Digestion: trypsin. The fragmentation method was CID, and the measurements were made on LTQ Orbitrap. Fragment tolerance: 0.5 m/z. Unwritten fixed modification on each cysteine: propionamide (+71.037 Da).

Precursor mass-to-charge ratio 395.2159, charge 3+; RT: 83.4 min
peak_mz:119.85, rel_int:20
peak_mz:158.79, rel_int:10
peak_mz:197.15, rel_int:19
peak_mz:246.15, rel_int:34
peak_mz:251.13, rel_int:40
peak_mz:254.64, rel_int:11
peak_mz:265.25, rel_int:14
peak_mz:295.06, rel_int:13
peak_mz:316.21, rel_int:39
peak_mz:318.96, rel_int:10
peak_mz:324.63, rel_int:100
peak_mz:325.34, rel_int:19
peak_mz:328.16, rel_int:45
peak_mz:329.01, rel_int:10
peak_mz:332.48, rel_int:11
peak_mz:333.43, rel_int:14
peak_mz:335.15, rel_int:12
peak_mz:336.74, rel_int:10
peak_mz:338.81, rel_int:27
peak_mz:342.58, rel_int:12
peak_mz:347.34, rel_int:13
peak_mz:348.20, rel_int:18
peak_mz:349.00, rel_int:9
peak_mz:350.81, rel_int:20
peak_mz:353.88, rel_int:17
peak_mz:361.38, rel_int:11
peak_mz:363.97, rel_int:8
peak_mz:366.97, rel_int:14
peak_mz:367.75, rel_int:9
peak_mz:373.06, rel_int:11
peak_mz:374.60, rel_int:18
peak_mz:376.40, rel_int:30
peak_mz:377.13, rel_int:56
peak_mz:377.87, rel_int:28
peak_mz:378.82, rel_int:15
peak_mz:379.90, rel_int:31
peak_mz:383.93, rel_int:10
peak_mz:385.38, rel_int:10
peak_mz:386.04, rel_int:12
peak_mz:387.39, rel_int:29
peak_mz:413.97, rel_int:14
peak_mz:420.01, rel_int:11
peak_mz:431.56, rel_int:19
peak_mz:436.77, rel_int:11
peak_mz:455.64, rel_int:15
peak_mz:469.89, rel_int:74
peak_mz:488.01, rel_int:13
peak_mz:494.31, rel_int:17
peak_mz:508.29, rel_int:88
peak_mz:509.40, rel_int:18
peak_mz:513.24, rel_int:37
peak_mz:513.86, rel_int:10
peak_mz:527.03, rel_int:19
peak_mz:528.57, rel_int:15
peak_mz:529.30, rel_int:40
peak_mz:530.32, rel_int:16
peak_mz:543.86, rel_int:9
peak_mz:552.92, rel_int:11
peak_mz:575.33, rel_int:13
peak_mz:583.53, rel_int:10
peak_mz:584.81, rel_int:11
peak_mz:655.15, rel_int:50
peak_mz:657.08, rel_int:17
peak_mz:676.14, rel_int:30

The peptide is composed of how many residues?
Number of residues: 10.

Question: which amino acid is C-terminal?
K (lysine).

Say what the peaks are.
y2 246.15
b5²⁺ 265.25
y5²⁺ 328.16
b6²⁺ 338.81
b8²⁺ 469.89
y4 508.29
y4+i 509.40
y8²⁺ 513.24
b5 529.30
b5+i 530.32

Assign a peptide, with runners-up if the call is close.
  SAKEIFFDVK - very high, 98%

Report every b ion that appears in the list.
b5, b6 and b8.

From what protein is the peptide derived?
Chaperonin GroEL (groL, A0ABQ0E6C8), residues 2 to 11.

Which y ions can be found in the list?
y2, y4, y5 and y8.

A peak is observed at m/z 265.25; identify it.
The peak at m/z 265.25 belongs to b5²⁺, i.e. the first 5 residues (SAKEI), charge 2+.